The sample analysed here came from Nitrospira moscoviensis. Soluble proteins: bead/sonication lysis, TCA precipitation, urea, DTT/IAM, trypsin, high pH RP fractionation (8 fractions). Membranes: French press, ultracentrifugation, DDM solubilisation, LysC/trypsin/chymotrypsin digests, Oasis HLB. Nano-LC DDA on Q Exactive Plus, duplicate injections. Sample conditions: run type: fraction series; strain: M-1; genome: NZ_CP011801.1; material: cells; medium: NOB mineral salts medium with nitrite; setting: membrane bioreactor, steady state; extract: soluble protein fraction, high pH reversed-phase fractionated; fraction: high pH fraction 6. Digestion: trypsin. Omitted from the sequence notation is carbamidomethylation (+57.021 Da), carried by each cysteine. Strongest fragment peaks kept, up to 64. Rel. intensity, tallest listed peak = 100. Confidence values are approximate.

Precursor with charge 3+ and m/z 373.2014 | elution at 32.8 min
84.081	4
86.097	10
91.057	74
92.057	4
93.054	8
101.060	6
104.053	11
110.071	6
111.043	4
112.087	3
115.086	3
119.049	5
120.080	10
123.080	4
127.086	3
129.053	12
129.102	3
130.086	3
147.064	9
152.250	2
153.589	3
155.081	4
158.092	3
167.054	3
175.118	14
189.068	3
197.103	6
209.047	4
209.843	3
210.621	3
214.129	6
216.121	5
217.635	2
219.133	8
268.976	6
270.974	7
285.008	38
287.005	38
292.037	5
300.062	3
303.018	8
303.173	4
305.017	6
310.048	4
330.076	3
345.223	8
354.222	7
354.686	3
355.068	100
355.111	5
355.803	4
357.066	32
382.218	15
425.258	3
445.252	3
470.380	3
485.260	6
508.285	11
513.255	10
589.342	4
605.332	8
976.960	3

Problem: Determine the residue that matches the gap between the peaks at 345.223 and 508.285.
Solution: The gap comes to 163.062. The residue that fits is tyrosine (Y), residue mass 163.063.

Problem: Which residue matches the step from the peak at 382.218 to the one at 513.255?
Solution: The gap amounts to 131.037; the matching residue is methionine (M) at residue mass 131.040.

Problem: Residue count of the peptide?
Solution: Peptide length = 10 residues.

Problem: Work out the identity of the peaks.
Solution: 175.12 = y1 +R, 345.22 = y3 +GL, 508.29 = y4 +Y, 605.33 = y5 +P, 303.17 = y5++, 214.13 = b2 +GR, 382.22 = b4 +PA, 513.26 = b5 +M, 158.09 = y1-NH3, 197.10 = b2-NH3, 354.22 = a4, 485.26 = a5, 86.10 = immonium L/I, 104.05 = immonium M, 112.09 = immonium R-NH3

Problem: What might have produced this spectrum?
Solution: GRPAMPYGLR, near certain, 99%

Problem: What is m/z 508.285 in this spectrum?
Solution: The m/z 508.285 peak is y4, meaning the last 4 residues (YGLR), charge 1+.

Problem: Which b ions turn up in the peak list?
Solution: b2, b4 and b5.